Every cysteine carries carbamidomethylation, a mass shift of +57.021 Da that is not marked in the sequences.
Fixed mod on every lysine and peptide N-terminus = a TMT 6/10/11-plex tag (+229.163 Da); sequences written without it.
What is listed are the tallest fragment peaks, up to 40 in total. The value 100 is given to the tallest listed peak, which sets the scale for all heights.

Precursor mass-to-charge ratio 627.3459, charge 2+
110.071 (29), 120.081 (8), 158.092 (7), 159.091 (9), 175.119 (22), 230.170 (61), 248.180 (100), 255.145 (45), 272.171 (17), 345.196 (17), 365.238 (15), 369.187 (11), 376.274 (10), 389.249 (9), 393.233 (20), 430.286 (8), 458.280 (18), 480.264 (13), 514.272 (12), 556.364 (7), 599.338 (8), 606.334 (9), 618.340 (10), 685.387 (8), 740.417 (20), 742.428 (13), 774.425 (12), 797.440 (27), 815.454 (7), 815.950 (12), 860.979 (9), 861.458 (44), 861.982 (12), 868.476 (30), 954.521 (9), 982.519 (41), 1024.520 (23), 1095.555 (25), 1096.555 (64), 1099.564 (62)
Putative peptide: YSFIGANPR
P(correct): 99%
Modified residues: only the fixed ones
Formula: C55[13C]4H89N14[15N]O15
Monoisotopic mass: 1252.6767 Da
Error: +0.4 ppm
Precursor neutral mass: 1252.677 Da
Order not shown by the fragments: F3-I4
Peak assignments: 120.081 = Imm-F; 158.092 = y1-17; 175.119 = y1; 230.170 = whole tag; 255.145 = y2-17; 272.171 = y2; 365.238 = a1; 369.187 = y3-17; 393.233 = b1; 480.264 = b2; 514.272 = y5; 599.338 = a3; 618.340 = precursor-18^2+; 740.417 = b4; 774.425 = y7; 797.440 = b5; 861.458 = y8; 868.476 = b6; 954.521 = a7; 982.519 = b7

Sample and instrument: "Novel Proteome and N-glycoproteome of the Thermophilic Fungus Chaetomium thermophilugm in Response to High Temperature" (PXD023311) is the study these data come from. Species of origin: Thermochaetoides thermophila. Conditions of this sample: strain: CGMCC 3.17990; material: mycelium; medium: CCM medium; time: 3 days growth; temperature: 30, 50 and 55 °C mixed in one TMT set; fraction: 12. For digestion, trypsin was used. The instrument was Q Exactive Plus, and the fragmentation method was HCD.